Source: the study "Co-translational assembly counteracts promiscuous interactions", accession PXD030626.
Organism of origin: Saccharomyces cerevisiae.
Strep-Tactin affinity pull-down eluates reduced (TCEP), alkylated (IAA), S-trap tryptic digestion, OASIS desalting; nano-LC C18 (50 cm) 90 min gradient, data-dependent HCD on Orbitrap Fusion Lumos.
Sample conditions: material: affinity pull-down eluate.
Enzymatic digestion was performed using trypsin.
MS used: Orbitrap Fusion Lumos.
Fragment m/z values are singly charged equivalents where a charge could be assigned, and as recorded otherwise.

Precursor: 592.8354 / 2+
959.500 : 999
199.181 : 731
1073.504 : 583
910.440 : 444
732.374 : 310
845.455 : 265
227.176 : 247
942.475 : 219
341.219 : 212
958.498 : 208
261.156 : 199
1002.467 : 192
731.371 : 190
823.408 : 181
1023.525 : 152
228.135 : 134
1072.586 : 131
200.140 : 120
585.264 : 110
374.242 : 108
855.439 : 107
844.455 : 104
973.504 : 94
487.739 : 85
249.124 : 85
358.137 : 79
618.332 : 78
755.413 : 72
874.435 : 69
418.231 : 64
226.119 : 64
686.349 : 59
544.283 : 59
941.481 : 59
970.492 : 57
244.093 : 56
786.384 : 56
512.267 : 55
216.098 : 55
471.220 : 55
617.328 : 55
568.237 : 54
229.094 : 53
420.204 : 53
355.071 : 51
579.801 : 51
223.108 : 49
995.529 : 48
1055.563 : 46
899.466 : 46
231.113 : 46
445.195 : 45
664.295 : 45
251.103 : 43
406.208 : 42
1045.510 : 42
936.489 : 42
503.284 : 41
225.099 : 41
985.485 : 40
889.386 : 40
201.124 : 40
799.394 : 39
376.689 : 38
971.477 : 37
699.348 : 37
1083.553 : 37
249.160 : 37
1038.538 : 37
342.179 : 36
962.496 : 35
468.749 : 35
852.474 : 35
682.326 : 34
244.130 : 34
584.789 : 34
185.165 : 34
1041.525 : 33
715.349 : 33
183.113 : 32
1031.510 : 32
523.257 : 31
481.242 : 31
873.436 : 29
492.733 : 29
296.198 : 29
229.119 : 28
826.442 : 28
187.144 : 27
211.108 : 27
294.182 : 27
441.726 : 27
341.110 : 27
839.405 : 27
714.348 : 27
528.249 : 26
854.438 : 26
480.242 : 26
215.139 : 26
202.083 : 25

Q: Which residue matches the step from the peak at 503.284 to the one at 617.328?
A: gap=114.044; residue=asparagine (N); residue mass=114.043

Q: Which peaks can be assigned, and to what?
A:
* 261.156 = y_2 +NK
* 374.242 = y_3 +L
* 503.284 = y_4 +E
* 617.328 = y_5 +N
* 731.371 = y_6 +N
* 844.455 = y_7 +L
* 958.498 = y_8 +N
* 227.176 = b_2 +LL
* 341.219 = b_3 +N
* 244.130 = y_2-NH3
* 714.348 = y_6-NH3
* 826.442 = y_7-H2O
* 199.181 = a_2
* 342.179 = internal NLN
* 358.137 = internal NNE
* 471.220 = internal LNNE

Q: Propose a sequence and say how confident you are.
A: LLNLNNELNK (firm)